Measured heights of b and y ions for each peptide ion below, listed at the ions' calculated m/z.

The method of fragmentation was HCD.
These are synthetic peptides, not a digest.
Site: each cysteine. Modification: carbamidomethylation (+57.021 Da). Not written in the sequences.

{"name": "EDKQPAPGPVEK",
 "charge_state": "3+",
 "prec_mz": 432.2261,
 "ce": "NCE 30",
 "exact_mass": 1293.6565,
 "data": [[147.113, 40, "y1"], [236.642, 20, "y4 2+"], [276.155, 80, "y2"], [299.645, 50, "b5 2+"], [313.679, 180, "y6 2+"], [335.164, 30, "b6 2+"], [373.172, 70, "b3"], [375.224, 10, "y3"], [472.277, 170, "y4"], [501.230, 320, "b4"], [529.298, 200, "y5"], [598.283, 30, "b5"], [626.351, 1000, "y6"], [669.320, 20, "b6"]]}

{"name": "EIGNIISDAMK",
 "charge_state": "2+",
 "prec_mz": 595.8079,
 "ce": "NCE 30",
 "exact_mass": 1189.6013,
 "data": [[147.113, 280, "y1"], [243.134, 170, "b2"], [278.153, 110, "y2"], [349.190, 140, "y3"], [414.198, 40, "b4"], [464.217, 90, "y4"], [527.282, 40, "b5"], [551.249, 730, "y5"], [664.333, 1000, "y6"], [777.417, 240, "y7"], [842.425, 30, "b8"], [891.460, 160, "y8"], [948.482, 650, "y9"]]}

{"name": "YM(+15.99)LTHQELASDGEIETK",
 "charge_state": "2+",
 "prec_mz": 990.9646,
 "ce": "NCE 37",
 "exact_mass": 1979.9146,
 "data": [[147.113, 400, "y1"], [248.160, 1000, "y2"], [311.106, 500, "b2"], [377.203, 290, "y3"], [424.190, 120, "b3"], [490.287, 360, "y4"], [516.745, 40, "b8 2+"], [525.238, 70, "b4"], [619.330, 40, "y5"], [662.297, 100, "b5"], [676.351, 400, "y6"], [728.849, 80, "y13 2+"], [779.373, 30, "y14 2+"], [790.355, 120, "b6"], [791.378, 130, "y7"], [878.410, 230, "y8"], [919.398, 180, "b7"], [949.447, 210, "y9"], [1032.482, 160, "b8"], [1062.531, 150, "y10"], [1103.519, 120, "b9"], [1191.574, 180, "y11"], [1305.578, 50, "b11"], [1319.633, 80, "y12"], [1362.599, 30, "b12"], [1456.691, 80, "y13"], [1491.642, 100, "b13"], [1557.739, 50, "y14"], [1670.823, 30, "y15"]]}

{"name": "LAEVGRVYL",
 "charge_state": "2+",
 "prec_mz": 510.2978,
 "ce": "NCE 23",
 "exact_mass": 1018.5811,
 "data": [[132.102, 290, "y1"], [185.128, 590, "b2"], [295.165, 150, "y2"], [314.171, 280, "b3"], [413.239, 100, "b4"], [418.237, 120, "y7 2+"], [444.751, 140, "b8 2+"], [607.356, 640, "y5"], [706.425, 440, "y6"], [725.430, 240, "b7"], [835.467, 1000, "y7"], [888.494, 260, "b8"], [906.504, 410, "y8"]]}

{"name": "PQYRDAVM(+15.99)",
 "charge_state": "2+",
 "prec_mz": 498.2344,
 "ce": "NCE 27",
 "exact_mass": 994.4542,
 "data": [[166.053, 1000, "y1"], [226.119, 256, "b2"], [265.122, 70, "y2"], [366.177, 116, "b6 2+"], [415.711, 186, "b7 2+"], [607.287, 47, "y5"], [660.310, 93, "b5"], [731.347, 233, "b6"], [770.350, 604, "y6"], [830.416, 651, "b7"], [898.409, 349, "y7"]]}

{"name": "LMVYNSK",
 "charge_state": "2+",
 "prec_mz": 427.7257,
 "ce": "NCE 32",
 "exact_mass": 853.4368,
 "data": [[147.113, 110, "y1"], [234.145, 360, "y2"], [245.132, 250, "b2"], [348.188, 510, "y3"], [511.251, 620, "y4"], [610.320, 1000, "y5"], [741.360, 400, "y6"]]}

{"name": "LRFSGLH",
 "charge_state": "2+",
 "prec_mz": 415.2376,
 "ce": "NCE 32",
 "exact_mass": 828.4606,
 "data": [[156.077, 1000, "y1"], [269.161, 20, "y2"], [270.192, 70, "b2"], [358.696, 10, "y6 2+"], [413.214, 10, "y4"], [504.293, 20, "b4"], [560.283, 30, "y5"], [561.314, 330, "b5"], [674.398, 330, "b6"]]}

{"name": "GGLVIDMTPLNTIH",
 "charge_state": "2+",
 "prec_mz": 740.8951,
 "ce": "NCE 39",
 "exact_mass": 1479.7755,
 "data": [[115.050, 10, "b2"], [156.077, 590, "y1"], [228.134, 1000, "b3"], [269.161, 140, "y2"], [327.203, 220, "b4"], [370.208, 90, "y3"], [484.251, 120, "y4"], [597.336, 20, "y5"], [694.388, 220, "y6"], [795.436, 70, "y7"], [926.476, 20, "y8"], [1041.503, 40, "y9"], [1154.587, 30, "y10"]]}

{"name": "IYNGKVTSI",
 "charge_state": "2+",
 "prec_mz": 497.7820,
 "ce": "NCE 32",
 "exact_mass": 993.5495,
 "data": [[132.102, 269, "y1"], [219.134, 365, "y2"], [277.155, 346, "b2"], [320.182, 58, "y3"], [391.198, 58, "b3"], [419.250, 38, "y4"], [441.240, 77, "y8 2+"], [448.219, 38, "b4"], [547.345, 96, "y5"], [604.366, 365, "y6"], [675.382, 96, "b6"], [718.409, 1000, "y7"], [776.430, 38, "b7"], [863.462, 115, "b8"], [881.473, 519, "y8"]]}

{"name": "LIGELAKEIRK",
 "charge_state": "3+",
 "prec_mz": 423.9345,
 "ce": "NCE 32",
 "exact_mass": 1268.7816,
 "data": [[147.113, 40, "y1"], [227.175, 60, "b2"], [303.214, 40, "y2"], [337.221, 70, "y5 2+"], [372.740, 110, "y6 2+"], [413.239, 20, "b4"], [416.298, 160, "y3"], [429.282, 230, "y7 2+"], [493.803, 60, "y8 2+"], [522.314, 1000, "y9 2+"], [545.341, 310, "y4"], [578.856, 360, "y10 2+"], [673.436, 320, "y5"], [744.473, 380, "y6"], [857.557, 130, "y7"], [986.599, 20, "y8"], [1043.621, 40, "y9"]]}

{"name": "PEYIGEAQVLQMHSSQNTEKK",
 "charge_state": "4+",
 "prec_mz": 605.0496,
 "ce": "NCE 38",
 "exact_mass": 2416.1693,
 "data": [[147.113, 310, "y1"], [227.103, 980, "b2"], [275.208, 410, "y2"], [390.166, 1000, "b3"], [404.250, 70, "y3"], [503.250, 320, "b4"], [505.298, 80, "y4"], [529.765, 270, "y9 2+"], [560.271, 280, "b5"], [595.285, 160, "y10 2+"], [619.341, 110, "y5"], [659.314, 140, "y11 2+"], [689.314, 670, "b6"], [715.856, 430, "y12 2+"], [747.400, 40, "y6"], [760.351, 170, "b7"], [765.391, 270, "y13 2+"], [829.420, 50, "y14 2+"], [834.432, 230, "y7"], [888.410, 150, "b8"], [921.464, 490, "y8"], [1058.522, 340, "y9"], [1100.562, 30, "b10"], [1189.563, 190, "y10"], [1317.622, 60, "y11"]]}